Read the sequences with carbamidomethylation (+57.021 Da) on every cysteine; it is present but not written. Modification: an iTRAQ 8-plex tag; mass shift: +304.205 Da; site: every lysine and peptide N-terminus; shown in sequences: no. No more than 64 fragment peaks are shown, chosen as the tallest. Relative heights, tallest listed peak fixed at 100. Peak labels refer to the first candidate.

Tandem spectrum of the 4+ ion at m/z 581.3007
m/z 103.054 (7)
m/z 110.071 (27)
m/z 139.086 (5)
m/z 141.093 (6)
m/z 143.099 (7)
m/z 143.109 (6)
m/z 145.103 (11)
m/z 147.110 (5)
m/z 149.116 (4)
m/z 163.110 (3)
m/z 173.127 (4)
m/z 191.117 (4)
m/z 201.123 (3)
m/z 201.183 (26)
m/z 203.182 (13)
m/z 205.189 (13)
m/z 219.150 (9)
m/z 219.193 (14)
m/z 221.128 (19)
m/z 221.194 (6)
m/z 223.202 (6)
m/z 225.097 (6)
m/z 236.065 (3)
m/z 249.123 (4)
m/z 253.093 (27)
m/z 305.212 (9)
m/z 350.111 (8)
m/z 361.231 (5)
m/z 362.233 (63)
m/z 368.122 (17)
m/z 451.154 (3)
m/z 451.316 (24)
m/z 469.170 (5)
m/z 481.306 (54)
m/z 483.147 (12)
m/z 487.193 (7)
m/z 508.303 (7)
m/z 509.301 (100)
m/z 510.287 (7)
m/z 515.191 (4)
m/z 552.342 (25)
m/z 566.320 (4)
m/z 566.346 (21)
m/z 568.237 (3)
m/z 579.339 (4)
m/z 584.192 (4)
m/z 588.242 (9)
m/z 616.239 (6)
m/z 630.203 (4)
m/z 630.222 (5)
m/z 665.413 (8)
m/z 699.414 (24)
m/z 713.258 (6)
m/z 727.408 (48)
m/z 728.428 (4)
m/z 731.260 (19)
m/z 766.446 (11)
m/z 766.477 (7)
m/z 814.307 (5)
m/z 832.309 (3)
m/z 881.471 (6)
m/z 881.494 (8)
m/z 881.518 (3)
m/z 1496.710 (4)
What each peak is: 451.316 (y1 +K); 566.346 (y2 +D); 665.413 (y3 +V); 881.494 (y5 +DT); 1496.710 (y10); 362.233 (b1 +G); 509.301 (b2 +F); 727.408 (b4 +AF); 481.306 (a2); 552.342 (a3); 699.414 (a4); 173.127 (VT-CO internal); 201.123 (VT internal); 221.128 (TF-CO internal); 225.097 (DH-CO internal); 249.123 (TF internal); 253.093 (DH internal); 368.122 (DDH internal); 469.170 (DHDT internal); 483.147 (DDHD internal); 515.191 (FDDH internal); 110.071 (H immonium); 305.212 (cleaved tag)
Proposed sequence: GFAFVTFDDHDTVDK
Estimated confidence: 95%
Modifications: only the fixed ones | Elemental formula: C92[13C]14H156N24[15N]2O32 | Calculated mass: 2321.1789 Da | Precursor error: -2.3 ppm | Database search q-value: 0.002 | Species: Felis catus | Precursor neutral mass: 2321.174 Da | Residues whose order the peaks leave open: A3-F4, T6-H10, D11-T12

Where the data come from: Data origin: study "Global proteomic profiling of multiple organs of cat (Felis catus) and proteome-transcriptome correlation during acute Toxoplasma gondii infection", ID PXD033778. Sample species: Felis catus. Recorded for this sample: time: 7 days post-infection. Protease used: trypsin. Acquired on TripleTOF 5600.